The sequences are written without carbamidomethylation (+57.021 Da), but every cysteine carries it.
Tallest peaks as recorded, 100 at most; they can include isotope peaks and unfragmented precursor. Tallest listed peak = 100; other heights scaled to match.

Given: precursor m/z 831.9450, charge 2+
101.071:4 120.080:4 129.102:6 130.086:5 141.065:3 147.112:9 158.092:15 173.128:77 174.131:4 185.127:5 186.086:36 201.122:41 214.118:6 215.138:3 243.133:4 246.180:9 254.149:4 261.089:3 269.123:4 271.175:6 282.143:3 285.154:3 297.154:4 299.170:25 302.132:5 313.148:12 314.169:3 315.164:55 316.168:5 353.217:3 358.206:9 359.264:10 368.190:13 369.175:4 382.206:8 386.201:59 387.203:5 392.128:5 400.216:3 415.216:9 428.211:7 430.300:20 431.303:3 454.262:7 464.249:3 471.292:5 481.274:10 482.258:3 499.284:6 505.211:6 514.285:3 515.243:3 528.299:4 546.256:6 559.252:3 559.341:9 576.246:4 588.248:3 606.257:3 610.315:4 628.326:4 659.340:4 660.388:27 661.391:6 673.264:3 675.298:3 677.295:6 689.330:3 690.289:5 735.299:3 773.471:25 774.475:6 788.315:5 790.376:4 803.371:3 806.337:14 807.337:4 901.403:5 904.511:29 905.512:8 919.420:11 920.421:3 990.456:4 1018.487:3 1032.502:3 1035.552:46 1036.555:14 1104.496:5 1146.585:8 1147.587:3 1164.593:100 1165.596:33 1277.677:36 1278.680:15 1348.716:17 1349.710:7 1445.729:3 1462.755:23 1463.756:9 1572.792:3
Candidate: TVNAIEMMITEALVK (confidence 99%)
Modifications: none
Formula: C72H127N17O23S2
Monoisotopic mass: 1661.8732 Da
Precursor error: +1.3 ppm
Explained intensity: 83%
Backbone bonds with an ion: 13 of 14
Stretches of unproven order: T1-V2
Fragment annotation:
1164.593 → y10
173.128 → a2
386.201 → b4
315.164 → b3
1035.552 → y9
201.122 → b2
186.086 → internal-NA
1277.677 → y11
1165.596 → y10 iso1
904.511 → y8
660.388 → y6
299.170 → internal-NAI
773.471 → y7
1462.755 → y13
430.300 → y4
1348.716 → y12
158.092 → internal-NA-CO
1278.680 → y11 iso1
1036.555 → y9 iso1
368.190 → b4-H2O
481.274 → b5-H2O
359.264 → y3
1463.756 → y13 iso1
358.206 → a4
559.341 → y5
147.112 → y1
246.180 → y2
415.216 → internal-ITEA
905.512 → y8 iso1
1146.585 → y10-H2O
428.211 → internal-NAIE
1349.710 → y12 iso1
661.391 → y6 iso1
129.102 → y1-H2O
499.284 → b5
774.475 → y7 iso1
505.211 → internal-IEMM
214.118 → internal-VN
387.203 → b4 iso1
392.128 → internal-EMM
302.132 → internal-TEA
185.127 → internal-AI
316.168 → b3 iso1
471.292 → a5
130.086 → y1-NH3
243.133 → internal-IE
610.315 → b6-H2O
297.154 → b3-H2O
628.326 → b6
174.131 → a2 iso1
369.175 → b4-NH3
285.154 → internal-VNA
215.138 → internal-IT
314.169 → internal-AIE
261.089 → internal-EM
431.303 → y4 iso1
482.258 → b5-NH3
1445.729 → y13-NH3
1147.587 → y10-H2O iso1

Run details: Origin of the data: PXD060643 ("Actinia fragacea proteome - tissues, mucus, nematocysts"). Sample origin: Actinia fragacea. The sample: extract: SDT buffer protein extract, trypsin digest. Protease used: trypsin. The instrument used was Q Exactive HF.